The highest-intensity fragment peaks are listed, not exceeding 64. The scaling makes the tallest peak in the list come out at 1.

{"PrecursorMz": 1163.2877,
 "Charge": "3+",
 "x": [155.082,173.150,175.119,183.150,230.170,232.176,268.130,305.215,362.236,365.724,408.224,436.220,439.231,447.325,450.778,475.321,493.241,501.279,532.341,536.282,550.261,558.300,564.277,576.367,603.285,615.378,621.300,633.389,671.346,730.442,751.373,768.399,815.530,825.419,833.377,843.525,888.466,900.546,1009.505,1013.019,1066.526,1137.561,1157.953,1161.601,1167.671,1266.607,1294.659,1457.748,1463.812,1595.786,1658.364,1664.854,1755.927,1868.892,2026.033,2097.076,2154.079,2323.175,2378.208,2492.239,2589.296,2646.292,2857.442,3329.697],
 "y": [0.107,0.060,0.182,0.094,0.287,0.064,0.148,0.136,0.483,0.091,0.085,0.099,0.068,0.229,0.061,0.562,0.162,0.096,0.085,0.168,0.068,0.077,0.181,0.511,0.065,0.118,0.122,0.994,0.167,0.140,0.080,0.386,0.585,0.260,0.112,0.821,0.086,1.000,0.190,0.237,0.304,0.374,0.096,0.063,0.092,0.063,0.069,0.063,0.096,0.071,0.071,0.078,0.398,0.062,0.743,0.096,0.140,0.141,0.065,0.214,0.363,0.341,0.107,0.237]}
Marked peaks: 900.546 [b7]; 633.389 [b4]; 843.525 [b6]; 815.530 [a6]; 475.321 [b2]; 576.367 [b3]; 362.236 [b1]; 1755.927 [y16]; 768.399 [y8]; 1137.561 [y13]; 1066.526 [y12]; 825.419 [y9]; 1013.019 [y19(2+)]; 447.325 [a2]; 1009.505 [y11]; 175.119 [y1]; 671.346 [y7]; 493.241 [int PP[+15.9949]GPAG]; 268.130 [int GPP[+15.9949]]; 730.442 [b5]; 305.215 [intact tag]; 615.378 [b4-H2O]; 155.082 [int GP]; 436.220 [int PP[+15.9949]GPA]; 501.279 [y5]; 1463.812 [b14]; 1167.671 [b10]; 751.373 [y8-NH3]; 558.300 [y6]; 1294.659 [y26(2+)]; 2378.208 [y24]; 1266.607 [y14]
Peptide: [+304.2071]-GLTGPIGPP[+15.9949]GPAGAPGDK[+304.2071]GEAGPSGPP[+15.9949]GPTGAR [70%] / another sequence or form [30%]
Observed mass: 3486.841 Da

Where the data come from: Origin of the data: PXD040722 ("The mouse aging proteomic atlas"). Sample: Mus musculus. Recorded for this sample: strain: C57BL/6J; genotype: wild type; mixed in run: ages 6, 15, 24 and 30 months. Proteins were proteolysed with trypsin. Acquisition was done on Orbitrap Fusion Lumos.